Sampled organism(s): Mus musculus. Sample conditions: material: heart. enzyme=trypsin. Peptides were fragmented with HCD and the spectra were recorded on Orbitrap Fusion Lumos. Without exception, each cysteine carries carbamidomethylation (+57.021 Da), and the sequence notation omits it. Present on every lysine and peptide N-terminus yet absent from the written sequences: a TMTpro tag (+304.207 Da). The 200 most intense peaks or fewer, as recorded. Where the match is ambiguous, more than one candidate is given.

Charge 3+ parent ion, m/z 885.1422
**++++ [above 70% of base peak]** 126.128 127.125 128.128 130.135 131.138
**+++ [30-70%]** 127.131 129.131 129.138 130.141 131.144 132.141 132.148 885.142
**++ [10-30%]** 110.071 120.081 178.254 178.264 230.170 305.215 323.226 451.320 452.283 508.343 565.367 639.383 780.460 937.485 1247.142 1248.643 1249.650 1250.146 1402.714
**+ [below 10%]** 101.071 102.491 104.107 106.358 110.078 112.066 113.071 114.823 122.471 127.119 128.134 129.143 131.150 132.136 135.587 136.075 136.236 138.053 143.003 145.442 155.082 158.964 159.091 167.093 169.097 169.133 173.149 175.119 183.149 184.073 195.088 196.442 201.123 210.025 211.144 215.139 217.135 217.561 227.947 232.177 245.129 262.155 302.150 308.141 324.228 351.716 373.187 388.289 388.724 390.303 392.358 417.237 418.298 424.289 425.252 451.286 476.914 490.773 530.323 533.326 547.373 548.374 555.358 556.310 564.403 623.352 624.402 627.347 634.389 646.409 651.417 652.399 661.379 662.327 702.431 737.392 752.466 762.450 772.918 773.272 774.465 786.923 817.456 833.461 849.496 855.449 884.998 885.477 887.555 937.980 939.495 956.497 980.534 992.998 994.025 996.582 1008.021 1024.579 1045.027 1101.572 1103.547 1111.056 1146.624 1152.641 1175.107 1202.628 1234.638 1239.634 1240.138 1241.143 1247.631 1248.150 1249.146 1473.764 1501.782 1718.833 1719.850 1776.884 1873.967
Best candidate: no peptide assigned